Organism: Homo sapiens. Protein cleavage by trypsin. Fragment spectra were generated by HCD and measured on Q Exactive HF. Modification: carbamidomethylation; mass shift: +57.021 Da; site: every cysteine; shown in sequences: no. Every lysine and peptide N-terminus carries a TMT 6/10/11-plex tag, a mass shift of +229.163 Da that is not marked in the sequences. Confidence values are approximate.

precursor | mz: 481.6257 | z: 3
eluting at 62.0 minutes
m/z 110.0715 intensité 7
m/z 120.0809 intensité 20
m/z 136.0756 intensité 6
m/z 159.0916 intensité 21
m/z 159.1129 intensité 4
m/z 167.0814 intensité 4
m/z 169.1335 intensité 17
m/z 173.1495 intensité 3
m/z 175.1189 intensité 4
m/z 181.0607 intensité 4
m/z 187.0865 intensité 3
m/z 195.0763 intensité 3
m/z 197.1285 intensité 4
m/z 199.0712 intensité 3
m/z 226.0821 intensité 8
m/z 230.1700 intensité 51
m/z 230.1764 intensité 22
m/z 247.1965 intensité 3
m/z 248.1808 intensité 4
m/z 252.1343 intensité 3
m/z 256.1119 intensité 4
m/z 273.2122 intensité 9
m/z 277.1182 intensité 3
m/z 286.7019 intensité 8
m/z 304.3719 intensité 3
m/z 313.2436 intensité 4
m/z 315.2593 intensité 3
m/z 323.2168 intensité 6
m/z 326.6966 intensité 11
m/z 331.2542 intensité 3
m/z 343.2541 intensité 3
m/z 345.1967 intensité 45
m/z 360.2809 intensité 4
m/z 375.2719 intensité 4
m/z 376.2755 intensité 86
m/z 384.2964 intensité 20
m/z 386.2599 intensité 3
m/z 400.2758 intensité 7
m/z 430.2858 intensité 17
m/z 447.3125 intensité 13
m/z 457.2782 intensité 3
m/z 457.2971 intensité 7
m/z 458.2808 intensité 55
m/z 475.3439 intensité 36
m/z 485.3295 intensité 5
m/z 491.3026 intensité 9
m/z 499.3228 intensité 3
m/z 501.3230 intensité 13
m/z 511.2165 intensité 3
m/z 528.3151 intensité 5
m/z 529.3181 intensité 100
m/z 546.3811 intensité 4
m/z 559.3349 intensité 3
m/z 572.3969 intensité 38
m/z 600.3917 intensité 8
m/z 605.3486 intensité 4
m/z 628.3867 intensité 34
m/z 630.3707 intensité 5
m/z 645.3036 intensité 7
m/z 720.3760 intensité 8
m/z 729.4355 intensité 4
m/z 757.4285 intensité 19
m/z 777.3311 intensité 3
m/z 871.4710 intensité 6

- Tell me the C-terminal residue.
  Lysine, i.e. K.

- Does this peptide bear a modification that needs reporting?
  Negative.

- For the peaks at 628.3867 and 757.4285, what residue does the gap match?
  Subtraction gives 129.0418, which matches the residue mass of glutamate (E) (129.0426).

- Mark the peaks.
  376.2755	y_1
475.3439	y_2
572.3969	y_3
286.7019	y_3++
345.1967	b_1
458.2808	b_2
529.3181	b_3
628.3867	b_4
757.4285	b_5
871.4710	b_6
430.2858	a_2
501.3230	a_3
600.3917	a_4
729.4355	a_5
169.1335	internal PV-CO
197.1285	internal PV
230.1700	intact tag

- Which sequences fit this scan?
    DLAVENPVK (confidence 99%)

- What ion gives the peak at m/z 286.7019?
  The peak at m/z 286.7019 belongs to y_3++, i.e. the last 3 residues (PVK), charge 2+.